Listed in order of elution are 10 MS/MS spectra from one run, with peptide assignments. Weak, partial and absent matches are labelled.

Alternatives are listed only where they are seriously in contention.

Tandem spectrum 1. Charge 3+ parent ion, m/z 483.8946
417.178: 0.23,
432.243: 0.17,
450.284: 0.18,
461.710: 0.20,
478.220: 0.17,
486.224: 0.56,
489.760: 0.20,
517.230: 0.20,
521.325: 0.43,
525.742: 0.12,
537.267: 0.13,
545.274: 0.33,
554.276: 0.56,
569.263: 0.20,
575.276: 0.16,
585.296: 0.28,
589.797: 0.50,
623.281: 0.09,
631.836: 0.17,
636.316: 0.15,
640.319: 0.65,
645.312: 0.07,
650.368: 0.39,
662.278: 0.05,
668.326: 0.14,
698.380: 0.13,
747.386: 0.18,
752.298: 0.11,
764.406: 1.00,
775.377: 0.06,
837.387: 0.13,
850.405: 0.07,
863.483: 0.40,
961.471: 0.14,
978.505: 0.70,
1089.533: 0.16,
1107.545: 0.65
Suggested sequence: WNVQAEIVHC[Propionamide]R plus an aluminium ion in place of three protons (+23.958 Da), site not determined (prob. 40%); other (prob. 60%)
Neutral mass: 1448.662 Da
Peak labels: 486.22 is y3+, 585.30 is y4+, 461.71 is y7++, 517.23 is y8-NH3++, 478.22 is precursor-NH3+++, 575.28 is y9++, 698.38 is y5+, 525.74 is y8++, 752.30 is b6+

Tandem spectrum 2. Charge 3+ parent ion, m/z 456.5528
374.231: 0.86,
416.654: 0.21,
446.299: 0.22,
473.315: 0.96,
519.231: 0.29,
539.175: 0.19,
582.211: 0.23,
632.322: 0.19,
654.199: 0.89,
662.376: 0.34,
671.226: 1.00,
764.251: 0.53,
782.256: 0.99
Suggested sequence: DANVDDQIVLNK with an aluminium ion in place of three protons (+23.958 Da); the site is not settled (prob. 40%); other (prob. 60%)
Neutral mass: 1366.637 Da
Peak labels: 782.26 is b7+, 473.32 is y4+, 654.20 is b6+, 764.25 is b7-H2O+, 539.18 is b5+

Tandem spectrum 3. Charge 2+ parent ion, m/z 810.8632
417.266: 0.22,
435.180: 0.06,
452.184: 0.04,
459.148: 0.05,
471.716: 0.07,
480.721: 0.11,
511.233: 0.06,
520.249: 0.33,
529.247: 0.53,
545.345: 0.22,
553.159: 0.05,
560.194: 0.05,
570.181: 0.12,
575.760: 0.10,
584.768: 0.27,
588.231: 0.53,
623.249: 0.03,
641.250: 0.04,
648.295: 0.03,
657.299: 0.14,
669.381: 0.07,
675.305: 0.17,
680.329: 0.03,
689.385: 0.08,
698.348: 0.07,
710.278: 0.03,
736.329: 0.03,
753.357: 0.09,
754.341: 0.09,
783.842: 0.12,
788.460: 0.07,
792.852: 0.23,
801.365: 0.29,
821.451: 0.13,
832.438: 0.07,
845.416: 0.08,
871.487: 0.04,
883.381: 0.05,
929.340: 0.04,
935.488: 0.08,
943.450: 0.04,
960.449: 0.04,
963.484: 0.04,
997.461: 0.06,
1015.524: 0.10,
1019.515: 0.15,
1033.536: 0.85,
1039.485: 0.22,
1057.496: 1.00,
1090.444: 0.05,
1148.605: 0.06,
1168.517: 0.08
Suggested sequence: DGVYEPDFEKLER + an aluminium ion in place of three protons (+23.958 Da) (site open) (prob. 90%)
Neutral mass: 1619.712 Da
Peak labels: 1057.50 is y8+, 529.25 is y8++, 520.25 is y8-H2O++, 584.77 is y9-H2O++, 545.35 is y4+, 1039.49 is y8-H2O+, 675.31 is y10++, 480.72 is y7++, 753.36 is y12++, 754.34 is PDFE[Cation:Al]KL internal, 1168.52 is y9-H2O+, 845.42 is y6+, 698.35 is y5+, 471.72 is y7-H2O++, 435.18 is b4+, 960.45 is y7+, 680.33 is y5-H2O+

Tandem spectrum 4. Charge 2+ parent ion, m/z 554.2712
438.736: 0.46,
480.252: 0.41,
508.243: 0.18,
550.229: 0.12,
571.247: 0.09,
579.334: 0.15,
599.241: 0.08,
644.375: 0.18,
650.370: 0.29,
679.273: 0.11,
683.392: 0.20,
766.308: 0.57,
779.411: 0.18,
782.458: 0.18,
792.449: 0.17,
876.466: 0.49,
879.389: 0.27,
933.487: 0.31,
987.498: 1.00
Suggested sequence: C[+71.0371]GPEAVWFK (prob. 90%)
Neutral mass: 1106.528 Da
Peak labels: 876.47 is y7+, 438.74 is y7++, 933.49 is y8+, 650.37 is y5+, 779.41 is y6+, 579.33 is y4+

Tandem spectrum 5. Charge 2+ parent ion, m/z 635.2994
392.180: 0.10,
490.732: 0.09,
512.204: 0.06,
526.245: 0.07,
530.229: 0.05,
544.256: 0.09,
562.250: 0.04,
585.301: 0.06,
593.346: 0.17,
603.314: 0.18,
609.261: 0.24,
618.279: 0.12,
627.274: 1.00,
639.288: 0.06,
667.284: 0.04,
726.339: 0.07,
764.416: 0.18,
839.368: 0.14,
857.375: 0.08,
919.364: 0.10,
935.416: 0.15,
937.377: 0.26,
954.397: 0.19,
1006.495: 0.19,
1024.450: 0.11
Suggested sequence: NIANMVPPFDK and an aluminium ion in place of three protons (+23.958 Da), position not fixed by the fragments (prob. 40%); other (prob. 60%)
Neutral mass: 1268.584 Da
Peak labels: 627.27 is y5+, 609.26 is y5-H2O+, 954.40 is y8-NH3+, 839.37 is y7-H2O+, 1024.45 is y9-H2O+, 544.26 is b5+, 857.38 is y7+, 526.25 is b5-H2O+, 726.34 is y6+, 512.20 is y4-H2O+, 530.23 is y4+

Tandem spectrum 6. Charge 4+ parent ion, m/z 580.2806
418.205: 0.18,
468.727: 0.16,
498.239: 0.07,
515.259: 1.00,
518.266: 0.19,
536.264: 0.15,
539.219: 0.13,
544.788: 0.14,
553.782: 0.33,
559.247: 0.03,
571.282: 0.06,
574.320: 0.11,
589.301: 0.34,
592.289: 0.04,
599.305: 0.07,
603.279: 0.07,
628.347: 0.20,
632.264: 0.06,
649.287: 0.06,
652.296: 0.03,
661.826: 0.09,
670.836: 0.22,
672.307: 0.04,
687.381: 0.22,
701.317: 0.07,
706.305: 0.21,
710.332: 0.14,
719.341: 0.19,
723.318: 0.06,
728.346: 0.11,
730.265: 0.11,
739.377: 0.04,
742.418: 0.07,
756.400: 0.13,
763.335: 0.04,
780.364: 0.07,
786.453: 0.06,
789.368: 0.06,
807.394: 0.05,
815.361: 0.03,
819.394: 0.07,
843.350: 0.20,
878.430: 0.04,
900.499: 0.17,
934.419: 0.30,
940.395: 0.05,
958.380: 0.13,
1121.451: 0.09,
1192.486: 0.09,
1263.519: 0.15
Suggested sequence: FKEEDGIDYAAVTVQLPGGER, carrying an aluminium ion in place of three protons (+23.958 Da) at an undetermined site (prob. 90%)
Neutral mass: 2317.093 Da
Peak labels: 515.26 is y5+, 706.31 is b6+, 628.35 is y6+, 418.21 is y4+, 1263.52 is b11+, 756.40 is y7+, 958.38 is b8+, 1192.49 is b10+, 1121.45 is b9+, 819.39 is b7+, 498.24 is y5-NH3+, 723.32 is b13-H2O++, 649.29 is b5+, 632.26 is b11++, 739.38 is y7-NH3+

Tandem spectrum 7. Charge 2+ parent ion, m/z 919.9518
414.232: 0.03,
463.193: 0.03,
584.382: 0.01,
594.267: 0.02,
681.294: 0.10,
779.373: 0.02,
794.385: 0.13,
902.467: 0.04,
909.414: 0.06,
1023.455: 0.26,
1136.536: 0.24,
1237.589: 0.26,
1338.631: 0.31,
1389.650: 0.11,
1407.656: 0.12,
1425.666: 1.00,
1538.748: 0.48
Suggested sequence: NSVISTTLNDLSNW[Dioxidation]SR (prob. 85%); other (prob. 15%)
Error: +4.6 ppm | Cleavages seen: 10 of 15 | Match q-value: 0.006 | Neutral mass: 1837.889 Da
Peak labels: 1425.67 is y12+, 1538.75 is y13+, 1338.63 is y11+, 1023.46 is y8+, 1237.59 is y10+, 1136.54 is y9+, 794.39 is y6+, 1407.66 is y12-H2O+, 681.29 is y5+, 909.41 is y7+, 463.19 is y3-NH3+, 414.23 is b4+, 594.27 is y4+

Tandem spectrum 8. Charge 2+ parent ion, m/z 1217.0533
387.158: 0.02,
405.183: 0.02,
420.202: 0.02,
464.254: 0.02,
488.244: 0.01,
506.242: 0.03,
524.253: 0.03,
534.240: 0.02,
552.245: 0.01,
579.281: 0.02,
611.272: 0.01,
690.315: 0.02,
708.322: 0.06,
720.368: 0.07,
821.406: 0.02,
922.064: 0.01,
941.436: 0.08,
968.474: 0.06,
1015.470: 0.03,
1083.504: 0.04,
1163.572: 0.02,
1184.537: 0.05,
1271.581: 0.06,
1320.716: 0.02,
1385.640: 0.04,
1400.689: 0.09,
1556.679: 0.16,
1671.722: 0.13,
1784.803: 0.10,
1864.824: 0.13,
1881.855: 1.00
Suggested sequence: GLM[Oxidation]SFPLDGNNSTDFIEDW[Dioxidation]VK (prob. 90%)
Error: +3.2 ppm | Cleavages seen: 14 of 20 | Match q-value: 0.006 | Neutral mass: 2432.092 Da
Peak labels: 1881.86 is y16+, 1556.68 is y13+, 1864.82 is y16-NH3+, 1671.72 is y14+, 1784.80 is y15+, 941.44 is y16++, 968.47 is y7+, 708.32 is y5+, 1271.58 is y10+, 1184.54 is y9+, 1083.50 is y8+, 1385.64 is y11+, 524.25 is a5+, 534.24 is b5-H2O+, 579.28 is y4+, 464.25 is y3+, 821.41 is y6+, 405.18 is b4+, 690.32 is y5-H2O+, 552.25 is b5+

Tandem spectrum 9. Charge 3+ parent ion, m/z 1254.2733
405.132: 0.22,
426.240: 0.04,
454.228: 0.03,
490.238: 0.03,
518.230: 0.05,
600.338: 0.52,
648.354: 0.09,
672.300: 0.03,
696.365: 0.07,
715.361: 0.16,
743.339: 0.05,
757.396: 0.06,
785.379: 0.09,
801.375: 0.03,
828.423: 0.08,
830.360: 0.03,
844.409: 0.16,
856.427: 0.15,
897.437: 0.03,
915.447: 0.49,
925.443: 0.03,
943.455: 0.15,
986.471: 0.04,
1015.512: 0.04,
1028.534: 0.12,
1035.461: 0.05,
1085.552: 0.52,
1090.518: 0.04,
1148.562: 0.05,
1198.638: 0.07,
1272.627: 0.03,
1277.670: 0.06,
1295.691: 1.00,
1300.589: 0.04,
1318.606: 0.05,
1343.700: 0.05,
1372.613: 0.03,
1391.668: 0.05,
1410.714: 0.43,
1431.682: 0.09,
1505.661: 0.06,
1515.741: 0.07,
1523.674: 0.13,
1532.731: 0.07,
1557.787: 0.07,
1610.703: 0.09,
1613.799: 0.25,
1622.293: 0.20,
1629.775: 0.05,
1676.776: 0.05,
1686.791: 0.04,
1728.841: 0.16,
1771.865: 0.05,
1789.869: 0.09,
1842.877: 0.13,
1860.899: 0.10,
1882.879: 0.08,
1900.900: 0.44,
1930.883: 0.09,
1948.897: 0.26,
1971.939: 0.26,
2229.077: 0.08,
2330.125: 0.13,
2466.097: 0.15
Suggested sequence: GEW[Dioxidation]LPGLASPDYLTGSLAGDNGFDPLGLAEDPENLK (prob. 85%); other (prob. 15%)
Error: +5.0 ppm | Cleavages seen: 22 of 35 | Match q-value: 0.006 | Neutral mass: 3759.798 Da
Peak labels: 1295.69 is y12+, 600.34 is y5+, 1085.55 is y10+, 915.45 is y8+, 1900.90 is y18+, 1410.71 is y13+, 1971.94 is y19+, 1613.80 is y32-NH3++, 1622.29 is y32++, 844.41 is y7+, 715.36 is y6+, 1728.84 is y16+, 856.43 is b8+, 2466.10 is b24+, 943.46 is b9+, 1842.88 is b18-H2O+, 2330.13 is y23+, 1028.53 is y9+, 1860.90 is b18+, 1789.87 is b17+, 648.35 is y12++, 785.38 is b7+, 1431.68 is b13+, 828.42 is a8+, 2229.08 is y22+, 1882.88 is y18-H2O+, 1557.79 is y14+, 1198.64 is y11+, 1532.73 is b14+, 757.40 is a7+, 1277.67 is y12-H2O+, 1676.78 is b16+, 518.23 is b4+, 1318.61 is b12+, 1771.87 is b17-H2O+, 426.24 is PGLAS internal, 1300.59 is b12-H2O+, 986.47 is y19++, 925.44 is b9-H2O+, 897.44 is y8-H2O+, 672.30 is b6+

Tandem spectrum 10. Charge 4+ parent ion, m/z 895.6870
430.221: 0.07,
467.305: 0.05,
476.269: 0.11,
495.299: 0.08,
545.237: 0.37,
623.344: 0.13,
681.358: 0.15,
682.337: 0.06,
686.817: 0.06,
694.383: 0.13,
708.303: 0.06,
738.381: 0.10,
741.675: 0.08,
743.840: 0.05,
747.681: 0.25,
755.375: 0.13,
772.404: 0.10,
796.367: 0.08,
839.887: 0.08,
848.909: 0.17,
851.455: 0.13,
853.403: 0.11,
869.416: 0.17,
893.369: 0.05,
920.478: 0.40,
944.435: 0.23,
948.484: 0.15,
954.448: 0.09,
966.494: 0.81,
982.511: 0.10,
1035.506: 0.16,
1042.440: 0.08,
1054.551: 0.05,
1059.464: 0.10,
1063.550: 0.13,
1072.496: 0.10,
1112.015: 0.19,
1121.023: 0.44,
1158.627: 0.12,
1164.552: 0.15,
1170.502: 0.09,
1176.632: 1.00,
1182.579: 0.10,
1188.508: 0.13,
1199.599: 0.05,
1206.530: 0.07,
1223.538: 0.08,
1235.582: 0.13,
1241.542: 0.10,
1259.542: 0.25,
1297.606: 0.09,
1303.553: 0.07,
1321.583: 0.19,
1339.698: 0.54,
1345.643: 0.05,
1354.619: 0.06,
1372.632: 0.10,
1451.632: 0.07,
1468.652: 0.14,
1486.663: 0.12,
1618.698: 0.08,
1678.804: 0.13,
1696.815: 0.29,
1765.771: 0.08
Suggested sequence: IGGGPLGEGLDPLYPGGAFDPLNLAEDPEAFSELK, carrying an aluminium ion in place of three protons (+23.958 Da) at an undetermined site (prob. 90%)
Neutral mass: 3578.719 Da
Peak labels: 1176.63 is b13+, 966.49 is b11+, 1339.70 is b14+, 1121.02 is y21++, 920.48 is y8+, 545.24 is PGGAFD internal, 1696.82 is y15+, 1259.54 is y11+, 1112.02 is y21-H2O++, 848.91 is y15++, 1035.51 is y9+, 948.48 is b11-H2O+, 681.36 is b8+, 1468.65 is y13-H2O+, 623.34 is y5+, 1188.51 is y10+, 1678.80 is y15-H2O+, 694.38 is y6+, 1063.55 is b12+, 1158.63 is b13-H2O+, 1486.66 is y13+, 476.27 is y4+, 1072.50 is y20++, 738.38 is b9+, 1372.63 is y12+, 1241.54 is y11-H2O+, 1170.50 is y10-H2O+, 495.30 is b6+, 686.82 is y12++, 1354.62 is y12-H2O+, 743.84 is y13++

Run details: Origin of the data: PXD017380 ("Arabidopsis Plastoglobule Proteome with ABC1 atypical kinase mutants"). Sample species: Arabidopsis thaliana. The study asks how loss of ABC1 atypical kinases changes the protein composition of chloroplast plastoglobules and thylakoids in Arabidopsis. Wild type and null mutants abc1k1, abc1k3 and abc1k6 were grown on soil, and plastoglobule and thylakoid proteins were separated on two gels (biological replicates). Each lane was cut into gel slices and analysed by label-free LC-MS/MS. Conditions of this sample: strain: Col-0; time: 2.5 weeks growth; medium: soil, 16 hour photoperiod. The proteins had been digested by trypsin. The instrument in this experiment was Q Exactive.